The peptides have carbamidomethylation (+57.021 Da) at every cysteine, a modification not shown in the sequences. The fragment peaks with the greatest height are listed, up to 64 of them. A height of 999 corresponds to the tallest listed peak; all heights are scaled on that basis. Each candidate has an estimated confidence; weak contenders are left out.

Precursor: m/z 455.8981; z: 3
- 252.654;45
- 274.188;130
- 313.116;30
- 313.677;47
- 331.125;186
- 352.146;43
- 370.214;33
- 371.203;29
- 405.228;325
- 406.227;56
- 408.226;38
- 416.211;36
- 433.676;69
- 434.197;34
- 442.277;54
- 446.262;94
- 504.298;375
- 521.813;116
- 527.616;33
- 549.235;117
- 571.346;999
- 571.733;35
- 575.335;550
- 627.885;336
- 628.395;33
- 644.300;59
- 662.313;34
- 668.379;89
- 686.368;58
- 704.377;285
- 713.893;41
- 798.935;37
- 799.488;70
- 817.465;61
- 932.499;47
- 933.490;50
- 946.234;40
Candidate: AFSGADIEAVMVR
Confidence: near certain
Not ruled out: none
Modifications: none
Precursor mass error: -2.5 ppm
Intensity explained: 49%
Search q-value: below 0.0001
Protein match: Uncharacterized AAA domain-containing protein ycf46 (MXAN_5695, Q1D0J0)
Location: 496-508
Protein's organism: Myxococcus xanthus
Peak labels:
252.65 → y4++
274.19 → y2
331.13 → int. SGAD
405.23 → y3
434.20 → b5
504.30 → y4
549.24 → b6
575.34 → y5
644.30 → b7-H2O
662.31 → b7
686.37 → y6-H2O
704.38 → y6
817.47 → y7
932.50 → y8

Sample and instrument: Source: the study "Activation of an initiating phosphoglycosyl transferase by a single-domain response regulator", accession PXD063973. Organism(s): Myxococcus xanthus DK 1622. Sample conditions: strain: DK1622 background; material: cells. The proteins were cleaved with trypsin. Recorded with HCD fragmentation (instrument: Orbitrap Exploris 480).